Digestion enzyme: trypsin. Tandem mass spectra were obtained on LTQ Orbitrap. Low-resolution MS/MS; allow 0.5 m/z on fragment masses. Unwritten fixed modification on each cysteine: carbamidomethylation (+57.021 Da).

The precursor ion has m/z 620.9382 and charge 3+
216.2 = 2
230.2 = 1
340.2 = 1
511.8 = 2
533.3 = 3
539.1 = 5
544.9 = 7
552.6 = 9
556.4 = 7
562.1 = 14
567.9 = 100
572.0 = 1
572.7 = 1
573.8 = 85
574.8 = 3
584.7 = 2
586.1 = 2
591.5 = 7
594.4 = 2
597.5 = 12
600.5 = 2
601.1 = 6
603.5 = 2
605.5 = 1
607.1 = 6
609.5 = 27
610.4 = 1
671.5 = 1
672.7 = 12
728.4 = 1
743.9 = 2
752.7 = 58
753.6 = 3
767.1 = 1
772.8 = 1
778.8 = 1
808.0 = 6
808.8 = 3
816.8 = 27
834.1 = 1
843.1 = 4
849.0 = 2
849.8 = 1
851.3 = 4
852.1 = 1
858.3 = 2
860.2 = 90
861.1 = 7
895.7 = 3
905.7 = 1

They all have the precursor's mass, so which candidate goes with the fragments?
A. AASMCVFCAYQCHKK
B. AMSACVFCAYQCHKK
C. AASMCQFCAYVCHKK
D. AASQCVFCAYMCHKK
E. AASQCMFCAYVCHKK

Option E: AASQCMFCAYVCHKK. The b and y ion matches total 7 for A, 4 for B, 11 for C, 8 for D and 13 for E.

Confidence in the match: 99%
Peak assignments:
ion	m/z
y8²⁺	533.3
y12³⁺	544.9
y13³⁺	573.8
y14³⁺	597.5
y9²⁺	607.1
y10²⁺	672.7
y11²⁺	752.7
y12²⁺	816.8
y13²⁺	860.2
y14²⁺	895.7